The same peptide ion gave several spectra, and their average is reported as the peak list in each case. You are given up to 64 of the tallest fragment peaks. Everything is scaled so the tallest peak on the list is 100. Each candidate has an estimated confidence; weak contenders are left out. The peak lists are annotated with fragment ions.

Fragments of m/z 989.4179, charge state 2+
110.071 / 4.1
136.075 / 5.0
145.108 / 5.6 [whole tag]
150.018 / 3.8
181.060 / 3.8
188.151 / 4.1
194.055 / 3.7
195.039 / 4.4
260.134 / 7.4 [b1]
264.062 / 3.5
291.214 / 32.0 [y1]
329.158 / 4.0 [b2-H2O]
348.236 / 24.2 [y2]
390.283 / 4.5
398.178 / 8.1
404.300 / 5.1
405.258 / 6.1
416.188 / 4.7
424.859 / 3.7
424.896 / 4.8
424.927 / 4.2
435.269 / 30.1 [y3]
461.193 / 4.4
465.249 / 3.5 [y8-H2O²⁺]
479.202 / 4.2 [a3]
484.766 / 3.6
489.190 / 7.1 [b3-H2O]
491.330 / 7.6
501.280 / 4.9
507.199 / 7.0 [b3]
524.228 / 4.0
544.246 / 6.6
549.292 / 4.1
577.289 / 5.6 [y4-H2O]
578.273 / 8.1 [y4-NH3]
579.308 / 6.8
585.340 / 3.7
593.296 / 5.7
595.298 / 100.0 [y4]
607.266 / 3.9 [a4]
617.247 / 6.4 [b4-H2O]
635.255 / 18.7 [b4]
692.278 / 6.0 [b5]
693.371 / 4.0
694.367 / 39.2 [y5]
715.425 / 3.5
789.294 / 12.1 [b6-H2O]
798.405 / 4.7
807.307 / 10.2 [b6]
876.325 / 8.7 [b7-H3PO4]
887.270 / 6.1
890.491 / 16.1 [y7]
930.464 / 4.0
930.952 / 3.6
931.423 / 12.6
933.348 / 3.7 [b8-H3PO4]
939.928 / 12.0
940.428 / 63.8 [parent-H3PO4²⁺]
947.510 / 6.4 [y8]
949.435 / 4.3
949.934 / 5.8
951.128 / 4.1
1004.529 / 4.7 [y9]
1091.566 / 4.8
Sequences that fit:
  [iTRAQ4plex]-DSC[Carbamidomethyl]QGDS[Phospho]GGPVVC[Carbamidomethyl]SGK[iTRAQ4plex] (prob. 0.65)
  [iTRAQ4plex]-DS[Phospho]C[Carbamidomethyl]QGDSGGPVVC[Carbamidomethyl]SGK[iTRAQ4plex] (prob. 0.30)
Positional isomers that this scan does not fully resolve.

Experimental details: The sample was taken from Plasmodium falciparum. Acquired with HCD fragmentation.